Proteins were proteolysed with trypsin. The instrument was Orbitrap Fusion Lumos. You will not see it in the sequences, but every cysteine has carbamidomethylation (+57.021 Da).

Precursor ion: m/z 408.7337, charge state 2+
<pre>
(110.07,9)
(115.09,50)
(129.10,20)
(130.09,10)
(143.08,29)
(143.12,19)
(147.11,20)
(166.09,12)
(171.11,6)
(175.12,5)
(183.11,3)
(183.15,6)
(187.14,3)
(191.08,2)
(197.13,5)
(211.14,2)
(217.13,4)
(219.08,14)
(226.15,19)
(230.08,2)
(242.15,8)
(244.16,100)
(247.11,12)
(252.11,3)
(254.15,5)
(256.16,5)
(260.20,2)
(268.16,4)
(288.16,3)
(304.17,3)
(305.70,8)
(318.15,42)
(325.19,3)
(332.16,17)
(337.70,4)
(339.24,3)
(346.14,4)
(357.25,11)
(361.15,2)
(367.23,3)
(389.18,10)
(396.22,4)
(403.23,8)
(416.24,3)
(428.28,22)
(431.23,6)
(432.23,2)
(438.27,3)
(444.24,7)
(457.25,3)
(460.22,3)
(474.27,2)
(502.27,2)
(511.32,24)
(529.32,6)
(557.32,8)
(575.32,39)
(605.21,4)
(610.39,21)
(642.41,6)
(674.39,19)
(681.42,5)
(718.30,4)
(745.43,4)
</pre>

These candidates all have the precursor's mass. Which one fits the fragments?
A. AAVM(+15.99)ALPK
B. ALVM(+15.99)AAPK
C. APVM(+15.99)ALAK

The answer is AAVM(+15.99)ALPK, option A. For the b and y ions, the match counts are 13 for A, 5 for B and 3 for C.

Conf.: 99%
Marked peaks:
147.11 → y(1)
244.16 → y(2)
357.25 → y(3)
428.28 → y(4)
575.32 → y(5)
288.16 → y(5) 2+
674.39 → y(6)
337.70 → y(6) 2+
745.43 → y(7)
143.08 → b(2)
242.15 → b(3)
389.18 → b(4)
460.22 → b(5)
129.10 → y(1)-H2O
130.09 → y(1)-NH3
226.15 → y(2)-H2O
339.24 → y(3)-H2O
511.32 → y(5)-CH4SO
256.16 → y(5)-CH4SO 2+
610.39 → y(6)-CH4SO
305.70 → y(6)-CH4SO 2+
681.42 → y(7)-CH4SO
325.19 → b(4)-CH4SO
396.22 → b(5)-CH4SO
115.09 → a(2)
432.23 → a(5)
143.12 → int. AV-CO
171.11 → int. AV
183.15 → int. LP-CO
191.08 → int. M(+15.99)A-CO
211.14 → int. LP
219.08 → int. M(+15.99)A
247.11 → int. VM(+15.99)
318.15 → int. AVM(+15.99)
332.16 → int. M(+15.99)AL
431.23 → int. VM(+15.99)AL